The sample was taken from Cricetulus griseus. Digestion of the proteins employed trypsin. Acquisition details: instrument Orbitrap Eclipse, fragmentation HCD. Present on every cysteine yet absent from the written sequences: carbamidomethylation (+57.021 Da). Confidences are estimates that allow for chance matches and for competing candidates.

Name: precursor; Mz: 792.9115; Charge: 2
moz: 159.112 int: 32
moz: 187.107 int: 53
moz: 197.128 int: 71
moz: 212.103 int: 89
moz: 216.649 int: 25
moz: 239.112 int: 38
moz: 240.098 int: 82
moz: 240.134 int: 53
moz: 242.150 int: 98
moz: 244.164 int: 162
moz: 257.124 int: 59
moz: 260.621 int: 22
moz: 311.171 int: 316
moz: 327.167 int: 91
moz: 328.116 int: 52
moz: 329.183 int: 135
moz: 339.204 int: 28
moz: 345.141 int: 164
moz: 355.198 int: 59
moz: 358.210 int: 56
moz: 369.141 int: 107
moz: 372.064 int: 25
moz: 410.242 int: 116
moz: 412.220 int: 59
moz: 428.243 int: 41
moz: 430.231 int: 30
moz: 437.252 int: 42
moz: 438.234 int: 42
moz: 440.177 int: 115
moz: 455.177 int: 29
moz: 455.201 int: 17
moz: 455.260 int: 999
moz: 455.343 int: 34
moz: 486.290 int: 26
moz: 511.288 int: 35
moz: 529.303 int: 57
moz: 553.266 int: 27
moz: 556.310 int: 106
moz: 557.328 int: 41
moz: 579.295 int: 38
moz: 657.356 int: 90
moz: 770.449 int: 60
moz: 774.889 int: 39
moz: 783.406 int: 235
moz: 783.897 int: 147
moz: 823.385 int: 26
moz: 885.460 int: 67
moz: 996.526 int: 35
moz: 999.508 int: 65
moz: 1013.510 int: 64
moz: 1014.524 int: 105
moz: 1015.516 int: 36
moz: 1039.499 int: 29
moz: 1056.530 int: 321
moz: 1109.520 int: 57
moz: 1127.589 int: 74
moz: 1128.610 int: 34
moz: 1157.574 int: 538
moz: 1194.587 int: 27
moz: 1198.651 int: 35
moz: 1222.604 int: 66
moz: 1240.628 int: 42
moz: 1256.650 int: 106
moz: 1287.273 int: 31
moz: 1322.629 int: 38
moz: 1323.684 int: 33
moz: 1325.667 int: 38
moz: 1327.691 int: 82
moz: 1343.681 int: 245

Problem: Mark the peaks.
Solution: 159.112 int VS-CO, 187.107 int VS, 212.103 int PN, 242.150 b3, 311.171 b4-H2O, 329.183 b4, 358.210 y3, 410.242 b5-H2O, 437.252 y4-H2O, 438.234 y4-NH3, 455.260 y4, 511.288 b6-H2O, 529.303 b6, 556.310 y5, 579.295 y11^2, 657.356 y6, 770.449 y7, 885.460 y8, 999.508 y9, 1039.499 y10-NH3, 1056.530 y10, 1157.574 y11, 1256.650 y12, 1325.667 y13-H2O, 1343.681 y13

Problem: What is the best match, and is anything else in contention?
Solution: AAVSVTGNDITTPPNK
Assignment confidence: 99%
Other possibilities: none in contention

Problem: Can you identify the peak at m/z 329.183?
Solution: The m/z 329.183 peak is b4, meaning the first 4 residues (AAVS), charge 1+.